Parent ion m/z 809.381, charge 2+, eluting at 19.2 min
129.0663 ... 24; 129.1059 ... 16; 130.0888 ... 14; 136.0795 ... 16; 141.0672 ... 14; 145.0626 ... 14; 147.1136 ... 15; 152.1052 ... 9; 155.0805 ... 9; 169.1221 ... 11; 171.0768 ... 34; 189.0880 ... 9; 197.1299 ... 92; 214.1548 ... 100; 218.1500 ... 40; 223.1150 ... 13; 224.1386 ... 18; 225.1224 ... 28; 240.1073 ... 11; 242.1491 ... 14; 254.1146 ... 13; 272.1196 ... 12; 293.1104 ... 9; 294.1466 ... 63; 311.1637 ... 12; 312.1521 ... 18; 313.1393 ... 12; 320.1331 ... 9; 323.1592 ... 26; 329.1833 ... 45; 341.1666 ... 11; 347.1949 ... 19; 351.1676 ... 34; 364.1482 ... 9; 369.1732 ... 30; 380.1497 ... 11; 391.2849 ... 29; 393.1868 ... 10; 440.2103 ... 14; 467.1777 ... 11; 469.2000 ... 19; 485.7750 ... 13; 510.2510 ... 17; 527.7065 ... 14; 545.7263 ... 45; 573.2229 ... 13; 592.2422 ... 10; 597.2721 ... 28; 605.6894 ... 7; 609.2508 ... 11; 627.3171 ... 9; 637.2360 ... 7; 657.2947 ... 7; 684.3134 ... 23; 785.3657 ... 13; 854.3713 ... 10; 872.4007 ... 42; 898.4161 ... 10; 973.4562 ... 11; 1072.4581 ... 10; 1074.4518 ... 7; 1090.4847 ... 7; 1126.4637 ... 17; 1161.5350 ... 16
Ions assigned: a2 at 214.1548, b3 at 329.1833, y8 at 872.4007, y2 at 218.1500, b4-NH3 at 369.1732, b2-NH3 at 225.1224, y6 at 684.3134, y3 at 347.1949, b3-NH3 at 312.1521, b2-H2O at 224.1386, y4 at 510.2510, y11 at 1161.5350, y1 at 147.1136, b5-NH3 at 440.2103, b2 at 242.1491, y1-NH3 at 130.0888, y7 at 785.3657, y9 at 973.4562, int SSYE at 467.1777, b7-H2O at 627.3171, int YEA at 364.1482, b12-H2O at 1090.4847
Best hit: QLSGASTTSTSSYEAK (99%)
Modified residues: none
Chemical formula: C66H108N18O29
Monoisotopic mass: 1616.7530 Da
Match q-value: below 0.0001
Order taken from the database: Q1-L2, G4-A5, S6-T7

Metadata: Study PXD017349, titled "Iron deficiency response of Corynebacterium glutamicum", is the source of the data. Sample origin: Corynebacterium glutamicum ATCC 13032. The sample: strain: ATCC 13032; genotype: wild type; material: cells; medium: glucose minimal medium; time: late exponential phase; treatment: regular iron; dose: 36 µM iron. Digestion: trypsin. Measured on TripleTOF 6600.